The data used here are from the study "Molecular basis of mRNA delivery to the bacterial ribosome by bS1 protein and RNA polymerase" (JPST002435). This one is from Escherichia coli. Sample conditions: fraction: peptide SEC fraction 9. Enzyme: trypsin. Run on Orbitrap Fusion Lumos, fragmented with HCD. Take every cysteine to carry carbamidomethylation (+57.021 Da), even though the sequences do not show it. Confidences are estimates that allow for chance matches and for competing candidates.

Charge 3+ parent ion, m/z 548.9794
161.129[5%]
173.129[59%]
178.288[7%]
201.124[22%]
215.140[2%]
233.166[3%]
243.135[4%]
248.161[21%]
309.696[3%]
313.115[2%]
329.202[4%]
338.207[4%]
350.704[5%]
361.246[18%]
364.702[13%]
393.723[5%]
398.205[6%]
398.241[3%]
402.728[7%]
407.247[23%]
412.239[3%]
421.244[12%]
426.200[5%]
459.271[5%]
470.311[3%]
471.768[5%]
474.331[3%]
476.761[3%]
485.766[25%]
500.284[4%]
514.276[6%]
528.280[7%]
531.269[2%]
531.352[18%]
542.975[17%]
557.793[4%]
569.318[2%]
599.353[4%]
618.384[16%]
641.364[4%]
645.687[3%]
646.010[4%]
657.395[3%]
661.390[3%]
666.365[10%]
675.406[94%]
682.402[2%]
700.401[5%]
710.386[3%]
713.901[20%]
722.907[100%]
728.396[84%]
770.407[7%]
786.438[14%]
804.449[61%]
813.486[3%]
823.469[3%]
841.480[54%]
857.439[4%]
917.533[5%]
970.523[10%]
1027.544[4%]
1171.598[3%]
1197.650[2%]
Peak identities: -
Interpretation: no peptide assigned
Neutral mass: 1643.916 Da